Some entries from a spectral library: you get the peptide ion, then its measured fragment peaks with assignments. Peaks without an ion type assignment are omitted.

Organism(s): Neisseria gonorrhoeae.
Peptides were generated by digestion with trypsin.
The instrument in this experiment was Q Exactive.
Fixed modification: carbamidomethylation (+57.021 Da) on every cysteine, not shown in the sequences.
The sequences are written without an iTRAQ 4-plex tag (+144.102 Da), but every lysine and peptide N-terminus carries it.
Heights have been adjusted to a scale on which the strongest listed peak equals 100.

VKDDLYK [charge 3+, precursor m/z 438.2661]
Masse 136.076 Int. 9 "Y immonium"
Masse 145.109 Int. 20 "cleaved tag"
Masse 216.183 Int. 6 "a1"
Masse 244.177 Int. 3 "b1"
Masse 291.215 Int. 39 "y1"
Masse 364.714 Int. 2 "b4-H2O^2"
Masse 388.229 Int. 6 "KD internal"
Masse 454.278 Int. 34 "y2"
Masse 503.259 Int. 8 "KDD internal"
Masse 516.376 Int. 9 "b2"
Masse 567.363 Int. 23 "y3"
Masse 631.402 Int. 54 "b3"
Masse 682.387 Int. 11 "y4"
Masse 746.428 Int. 100 "b4"
Masse 797.414 Int. 7 "y5"
Masse 859.516 Int. 6 "b5"
Masse 1069.612 Int. 14 "y6"
Masse 1312.785 Int. 39 "precursor"
Estimated confidence: high

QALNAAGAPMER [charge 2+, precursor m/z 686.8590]
Masse 145.109 Int. 43 "cleaved tag"
Masse 158.093 Int. 6 "y1-NH3"
Masse 175.119 Int. 37 "y1"
Masse 245.173 Int. 12 "a1"
Masse 273.167 Int. 42 "b1"
Masse 287.134 Int. 6 "y2-NH3"
Masse 344.205 Int. 30 "b2"
Masse 358.143 Int. 11 "PME internal"
Masse 429.296 Int. 12 "a3"
Masse 457.289 Int. 22 "b3"
Masse 515.228 Int. 38 "y4-NH3"
Masse 532.254 Int. 19 "y4"
Masse 571.333 Int. 26 "b4"
Masse 603.296 Int. 7 "y5"
Masse 625.334 Int. 19 "b5-NH3"
Masse 642.371 Int. 19 "b5"
Masse 660.308 Int. 23 "y6"
Masse 713.408 Int. 12 "b6"
Masse 731.353 Int. 33 "y7"
Masse 770.426 Int. 13 "b7"
Masse 802.384 Int. 37 "y8"
Masse 841.461 Int. 9 "b8"
Masse 899.405 Int. 13 "y9-NH3"
Masse 916.434 Int. 76 "y9"
Masse 1029.523 Int. 47 "y10"
Masse 1100.552 Int. 88 "y11"
Masse 1372.712 Int. 100 "precursor"
Estimated confidence: high

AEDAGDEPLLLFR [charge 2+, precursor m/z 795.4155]
Masse 120.081 Int. 5 "F immonium"
Masse 145.109 Int. 18 "cleaved tag"
Masse 158.092 Int. 3 "y1-NH3"
Masse 175.119 Int. 13 "y1"
Masse 183.149 Int. 4 "PL-CO internal"
Masse 188.151 Int. 10 "a1"
Masse 211.144 Int. 5 "PL internal"
Masse 216.147 Int. 10 "b1"
Masse 305.160 Int. 5 "y2-NH3"
Masse 317.195 Int. 4 "a2"
Masse 322.187 Int. 4 "y2"
Masse 324.228 Int. 6 "PLL internal"
Masse 345.189 Int. 8 "b2"
Masse 435.271 Int. 6 "y3"
Masse 460.217 Int. 38 "b3"
Masse 531.254 Int. 8 "b4"
Masse 548.358 Int. 4 "y4"
Masse 588.275 Int. 5 "b5"
Masse 703.301 Int. 22 "b6"
Masse 758.497 Int. 40 "y6"
Masse 832.344 Int. 23 "b7"
Masse 869.527 Int. 4 "y7-H2O"
Masse 870.513 Int. 3 "y7-NH3"
Masse 887.536 Int. 37 "y7"
Masse 1002.564 Int. 5 "y8"
Masse 1042.478 Int. 5 "b9"
Masse 1059.587 Int. 19 "y9"
Masse 1130.622 Int. 42 "y10"
Masse 1155.576 Int. 3 "b10"
Masse 1245.655 Int. 16 "y11"
Masse 1374.693 Int. 20 "y12"
Masse 1589.829 Int. 100 "precursor"
Estimated confidence: high

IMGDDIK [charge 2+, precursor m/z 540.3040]
Masse 145.109 Int. 43 "cleaved tag"
Masse 230.198 Int. 14 "a1"
Masse 258.193 Int. 16 "b1"
Masse 288.082 Int. 3 "GDD internal"
Masse 291.215 Int. 69 "y1"
Masse 304.096 Int. 1 "MGD internal"
Masse 389.235 Int. 1 "b2"
Masse 404.299 Int. 100 "y2"
Masse 419.123 Int. 10 "MGDD internal"
Masse 446.255 Int. 1 "b3"
Masse 519.327 Int. 26 "y3"
Masse 561.282 Int. 15 "b4"
Masse 634.352 Int. 7 "y4"
Masse 676.307 Int. 40 "b5"
Masse 691.374 Int. 30 "y5"
Masse 804.401 Int. 2 "y6-H2O"
Masse 822.414 Int. 60 "y6"
Masse 1079.600 Int. 66 "precursor"
Estimated confidence: high

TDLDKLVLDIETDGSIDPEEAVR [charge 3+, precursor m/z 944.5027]
Masse 145.109 Int. 14 "cleaved tag"
Masse 175.119 Int. 5 "y1"
Masse 326.172 Int. 5 "IDP internal"
Masse 345.224 Int. 5 "y3"
Masse 361.184 Int. 6 "b2"
Masse 474.264 Int. 8 "b3"
Masse 589.295 Int. 11 "b4"
Masse 699.416 Int. 32 "b10-NH3^2"
Masse 700.354 Int. 85 "y6"
Masse 815.386 Int. 10 "y7"
Masse 861.493 Int. 19 "b5"
Masse 974.581 Int. 30 "b6"
Masse 1045.653 Int. 8 "a7"
Masse 1072.519 Int. 11 "y10"
Masse 1073.649 Int. 31 "b7"
Masse 1186.737 Int. 13 "b8"
Masse 1187.538 Int. 8 "y11"
Masse 1288.602 Int. 13 "y12"
Masse 1301.757 Int. 100 "b9"
Masse 1414.846 Int. 11 "b10"
Masse 1417.640 Int. 7 "y13"
Masse 1530.724 Int. 5 "y14"
Masse 1543.875 Int. 15 "b11"
Masse 1759.962 Int. 5 "b13"
Masse 1885.971 Int. 5 "b15-H2O"
Estimated confidence: fairly high

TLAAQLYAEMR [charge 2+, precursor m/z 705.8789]
Masse 136.076 Int. 23 "Y immonium"
Masse 145.109 Int. 41 "cleaved tag"
Masse 175.119 Int. 47 "y1"
Masse 200.103 Int. 11 "AQ internal"
Masse 218.162 Int. 51 "a1"
Masse 246.157 Int. 57 "b1"
Masse 271.141 Int. 10 "AAQ internal"
Masse 289.133 Int. 11 "y2-NH3"
Masse 306.159 Int. 59 "y2"
Masse 313.188 Int. 9 "AQL internal"
Masse 359.241 Int. 27 "b2"
Masse 384.226 Int. 9 "LAAQ internal"
Masse 402.288 Int. 8 "a3"
Masse 430.280 Int. 51 "b3"
Masse 501.316 Int. 43 "b4"
Masse 506.236 Int. 9 "y4"
Masse 629.374 Int. 44 "b5"
Masse 669.303 Int. 34 "y5"
Masse 742.458 Int. 16 "b6"
Masse 782.385 Int. 37 "y6"
Masse 893.422 Int. 15 "y7-NH3"
Masse 910.446 Int. 46 "y7"
Masse 981.481 Int. 81 "y8"
Masse 1052.520 Int. 97 "y9"
Masse 1165.604 Int. 100 "y10"
Masse 1410.754 Int. 77 "precursor"
Estimated confidence: high